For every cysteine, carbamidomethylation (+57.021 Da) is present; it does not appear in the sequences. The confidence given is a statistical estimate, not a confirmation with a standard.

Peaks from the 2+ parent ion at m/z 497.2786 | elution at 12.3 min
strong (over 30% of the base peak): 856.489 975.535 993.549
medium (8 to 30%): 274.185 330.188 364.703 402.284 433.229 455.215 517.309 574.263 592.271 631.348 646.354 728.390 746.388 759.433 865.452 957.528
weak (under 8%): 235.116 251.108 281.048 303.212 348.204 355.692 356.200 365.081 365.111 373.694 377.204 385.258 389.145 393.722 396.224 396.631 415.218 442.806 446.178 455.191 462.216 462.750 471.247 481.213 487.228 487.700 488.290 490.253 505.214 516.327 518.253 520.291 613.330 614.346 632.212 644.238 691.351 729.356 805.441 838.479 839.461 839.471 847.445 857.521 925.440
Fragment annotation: 303.212 -> y2 +RK, 402.284 -> y3 +V, 517.309 -> y4 +D, 646.354 -> y5 +E, 759.433 -> y6 +I, 856.489 -> y7 +P, 235.116 -> b2 +HP, 348.204 -> b3 +I, 592.271 -> b5 +ED, 691.351 -> b6 +V, 847.445 -> b7 +R, 385.258 -> y3-NH3, 838.479 -> y7-H2O, 839.461 -> y7-NH3, 330.188 -> b3-H2O, 574.263 -> b5-H2O, 415.218 -> b7-H2O^2+, 993.549 -> parent, 455.215 -> internal PIED
Best candidate: HPIEDVRK [secure]
PTMs: none
Formula: C43H72N14O13
Theoretical neutral mass: 992.5403 Da
Bond coverage: 7 of 7
Protein match: Exodeoxyribonuclease III (CCNA_02090, A0A0H3C856)
Measured neutral mass: 992.543 Da

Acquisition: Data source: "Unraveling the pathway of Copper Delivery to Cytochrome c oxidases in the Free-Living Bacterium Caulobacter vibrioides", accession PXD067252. Organism: Caulobacter vibrioides NA1000. Conditions of this sample: strain: NA1000; material: whole cells. Proteins were proteolysed with trypsin. These spectra were measured on timsTOF Pro.